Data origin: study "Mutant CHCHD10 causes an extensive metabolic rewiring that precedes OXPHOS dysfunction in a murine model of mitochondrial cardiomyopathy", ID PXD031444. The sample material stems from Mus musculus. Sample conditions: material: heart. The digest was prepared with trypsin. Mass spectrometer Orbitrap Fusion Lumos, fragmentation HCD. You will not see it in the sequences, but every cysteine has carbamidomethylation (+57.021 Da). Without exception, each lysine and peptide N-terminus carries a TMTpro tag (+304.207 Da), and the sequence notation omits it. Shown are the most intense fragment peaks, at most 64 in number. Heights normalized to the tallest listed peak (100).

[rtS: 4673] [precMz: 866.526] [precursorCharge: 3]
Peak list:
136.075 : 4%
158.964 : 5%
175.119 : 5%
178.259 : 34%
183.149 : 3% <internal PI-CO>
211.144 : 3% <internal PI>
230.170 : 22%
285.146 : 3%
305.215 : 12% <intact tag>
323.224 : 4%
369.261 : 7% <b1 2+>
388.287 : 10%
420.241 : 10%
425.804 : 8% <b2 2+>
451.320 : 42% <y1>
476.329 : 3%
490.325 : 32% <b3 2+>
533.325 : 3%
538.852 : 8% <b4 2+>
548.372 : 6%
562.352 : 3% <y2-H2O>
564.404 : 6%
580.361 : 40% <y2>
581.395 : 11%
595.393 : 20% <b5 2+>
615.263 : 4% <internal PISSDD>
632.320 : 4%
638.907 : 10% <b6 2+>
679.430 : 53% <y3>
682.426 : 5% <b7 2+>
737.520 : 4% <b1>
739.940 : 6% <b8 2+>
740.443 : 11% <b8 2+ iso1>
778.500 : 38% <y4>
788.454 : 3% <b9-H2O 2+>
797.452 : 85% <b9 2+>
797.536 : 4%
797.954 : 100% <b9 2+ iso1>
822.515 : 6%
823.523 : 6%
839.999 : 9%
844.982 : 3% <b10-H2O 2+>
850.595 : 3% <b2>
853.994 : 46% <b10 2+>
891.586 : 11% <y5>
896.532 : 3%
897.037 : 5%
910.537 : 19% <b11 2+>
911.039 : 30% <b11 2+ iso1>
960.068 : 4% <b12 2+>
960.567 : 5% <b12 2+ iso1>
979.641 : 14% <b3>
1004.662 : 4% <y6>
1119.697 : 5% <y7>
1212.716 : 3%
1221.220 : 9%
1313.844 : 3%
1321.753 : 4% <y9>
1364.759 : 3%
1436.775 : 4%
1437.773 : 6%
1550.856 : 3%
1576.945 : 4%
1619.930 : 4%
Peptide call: KLEPISSDDLLVVEK
Confidence in the match: 99%
Alternative assignments: -
Elemental formula: C99[13C]21H204N20[15N]6O35; Calculated mass: 2596.5509 Da; Explained intensity: 76%; Cleavages seen: 14 of 14; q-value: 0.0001; Protein: Myoferlin (Myof, Q69ZN7); Position in protein: 540-554; Stretches of unproven order: none